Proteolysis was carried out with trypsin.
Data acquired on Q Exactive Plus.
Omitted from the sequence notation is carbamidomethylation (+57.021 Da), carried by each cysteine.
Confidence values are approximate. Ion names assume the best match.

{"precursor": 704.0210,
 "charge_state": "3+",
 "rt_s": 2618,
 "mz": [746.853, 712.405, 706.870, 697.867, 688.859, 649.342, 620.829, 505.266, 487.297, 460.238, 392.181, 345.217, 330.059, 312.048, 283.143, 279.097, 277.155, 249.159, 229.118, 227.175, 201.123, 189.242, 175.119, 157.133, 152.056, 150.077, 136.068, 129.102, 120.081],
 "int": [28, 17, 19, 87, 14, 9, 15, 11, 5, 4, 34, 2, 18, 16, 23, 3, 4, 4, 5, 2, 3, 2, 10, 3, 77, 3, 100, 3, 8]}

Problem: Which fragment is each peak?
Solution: y1 +R at 175.12, y4 +PSK at 487.30, y6 +PQ at 712.41, y14++ at 746.85, b2 +ID at 229.12, b3 +Y at 392.18, b4 +L at 505.27, y12-H3PO4++ at 620.83, y13-H3PO4++ at 649.34, y14-H3PO4++ at 697.87, a2 at 201.12, int(LL) at 227.18, int(YL-CO) at 249.16, int(YL) at 277.16, int(DY) at 279.10

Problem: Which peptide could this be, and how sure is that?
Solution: IDYLLPGPGPAHS[+79.9663]PQPSKR (prob. 0.99)

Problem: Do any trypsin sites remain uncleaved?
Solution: The missed-cleavage count is 1, with no cut after K18.